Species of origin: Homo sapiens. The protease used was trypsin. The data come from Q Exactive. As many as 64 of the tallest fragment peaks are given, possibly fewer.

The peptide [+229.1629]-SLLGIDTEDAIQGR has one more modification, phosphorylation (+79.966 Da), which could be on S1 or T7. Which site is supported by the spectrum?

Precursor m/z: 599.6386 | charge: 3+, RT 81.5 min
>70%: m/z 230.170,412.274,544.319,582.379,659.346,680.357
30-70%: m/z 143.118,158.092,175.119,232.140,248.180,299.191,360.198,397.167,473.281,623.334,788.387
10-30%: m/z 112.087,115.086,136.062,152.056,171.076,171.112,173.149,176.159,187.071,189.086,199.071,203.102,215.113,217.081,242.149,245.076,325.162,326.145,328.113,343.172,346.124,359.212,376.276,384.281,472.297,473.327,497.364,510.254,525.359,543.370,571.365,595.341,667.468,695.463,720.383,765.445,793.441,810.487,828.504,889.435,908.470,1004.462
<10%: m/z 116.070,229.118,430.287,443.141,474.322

The site turns out to be S1: [+229.1629]-S[+79.9663]LLGIDTEDAIQGR. b1 at 397.167, b3 at 623.334 and b4 at 680.357 can be matched with the modification on S1, but not with it on T7.

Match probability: 99%
Assignments: [(112.087, "R-NH3 immonium"), (143.118, "int. LG-CO"), (158.092, "y1-NH3"), (171.112, "int. LG"), (175.119, "y1"), (187.071, "int. DA"), (189.086, "int. DT-CO"), (199.071, "int. DT-H2O"), (215.113, "y2-NH3"), (217.081, "int. DT"), (229.118, "int. ID"), (230.170, "cleaved tag"), (232.140, "y2"), (242.149, "int. IQ"), (245.076, "int. ED"), (328.113, "int. DTE-H2O"), (343.172, "y3-NH3"), (346.124, "int. DTE"), (360.198, "y3"), (397.167, "b1"), (412.274, "b2-H3PO4"), (473.281, "y4"), (510.254, "b2"), (525.359, "b3-H3PO4"), (544.319, "y5"), (582.379, "b4-H3PO4"), (595.341, "a3"), (623.334, "b3"), (659.346, "y6"), (680.357, "b4"), (695.463, "b5-H3PO4"), (765.445, "a5"), (788.387, "y7"), (793.441, "b5"), (810.487, "b6-H3PO4"), (889.435, "y8"), (908.470, "b6"), (1004.462, "y9")]